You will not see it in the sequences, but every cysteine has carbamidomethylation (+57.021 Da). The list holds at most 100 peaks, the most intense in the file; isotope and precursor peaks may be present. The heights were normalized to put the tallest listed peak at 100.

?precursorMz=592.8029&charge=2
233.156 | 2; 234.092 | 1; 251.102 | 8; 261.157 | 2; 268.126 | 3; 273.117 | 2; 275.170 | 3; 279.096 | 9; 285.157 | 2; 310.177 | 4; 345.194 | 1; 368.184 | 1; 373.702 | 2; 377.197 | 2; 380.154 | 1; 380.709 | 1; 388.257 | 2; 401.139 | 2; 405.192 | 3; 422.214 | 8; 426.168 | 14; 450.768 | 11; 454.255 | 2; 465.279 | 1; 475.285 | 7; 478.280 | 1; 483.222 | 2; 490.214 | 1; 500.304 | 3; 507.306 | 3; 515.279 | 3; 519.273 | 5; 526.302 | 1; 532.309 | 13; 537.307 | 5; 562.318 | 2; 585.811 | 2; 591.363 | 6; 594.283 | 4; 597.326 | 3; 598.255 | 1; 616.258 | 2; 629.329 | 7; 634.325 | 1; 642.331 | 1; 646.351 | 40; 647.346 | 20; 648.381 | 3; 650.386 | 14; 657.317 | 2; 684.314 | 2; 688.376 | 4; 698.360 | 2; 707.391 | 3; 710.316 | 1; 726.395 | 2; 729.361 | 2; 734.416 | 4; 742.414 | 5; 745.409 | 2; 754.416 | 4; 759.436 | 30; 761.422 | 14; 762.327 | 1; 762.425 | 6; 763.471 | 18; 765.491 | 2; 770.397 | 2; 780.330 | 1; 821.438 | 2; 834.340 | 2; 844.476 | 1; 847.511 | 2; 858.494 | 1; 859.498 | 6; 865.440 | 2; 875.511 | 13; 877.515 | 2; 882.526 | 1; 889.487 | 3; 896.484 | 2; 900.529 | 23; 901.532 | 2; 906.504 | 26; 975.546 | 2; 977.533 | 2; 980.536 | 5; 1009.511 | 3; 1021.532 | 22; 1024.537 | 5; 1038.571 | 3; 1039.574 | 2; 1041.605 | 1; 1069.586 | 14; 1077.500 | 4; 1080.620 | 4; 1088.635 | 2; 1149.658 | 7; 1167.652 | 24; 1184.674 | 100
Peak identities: y2 at 275.170, y3 at 388.257, y4 at 475.285, y5 at 532.309, y6 at 646.351, y7 at 759.436, y8 at 906.504, y9 at 1021.532, b2 at 279.096, b3 at 426.168, b6 at 710.316, y5-NH3 at 515.279, y6-NH3 at 629.329, y7-NH3 at 742.414, y8-NH3 at 889.487, b7-NH3 at 780.330, a2 at 251.102
Putative peptide: YDFLNGSIQK, probability 99%
Modifications: none; Formula: C54H81N13O17; Theoretical neutral mass: 1183.5873 Da; Precursor error: +3.3 ppm; Intensity explained: 30%; Source protein: TonB-linked outer membrane protein, SusC/RagA family (SAMN05444388_1266, A0A1M5W982); Residues: 535-544; Organism: Flavobacterium johnsoniae; Measured neutral mass: 1183.591 Da; Order taken from the database: Q9-K10
Further peaks fit a co-eluting peptide: NGIHIINLYK, charge 2, m/z 592.84; its peaks: b3 at 285.157, y2 at 310.177, b4 at 422.214, y4 at 537.307, b6 at 648.381, y5 at 650.386, b7 at 762.425, y6 at 763.471, b8 at 875.511, y7 at 900.529, b9 at 1038.571

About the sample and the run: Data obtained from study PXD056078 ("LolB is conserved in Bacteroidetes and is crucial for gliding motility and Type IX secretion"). Sample: Flavobacterium johnsoniae. Protein cleavage by trypsin. Run on timsTOF Pro.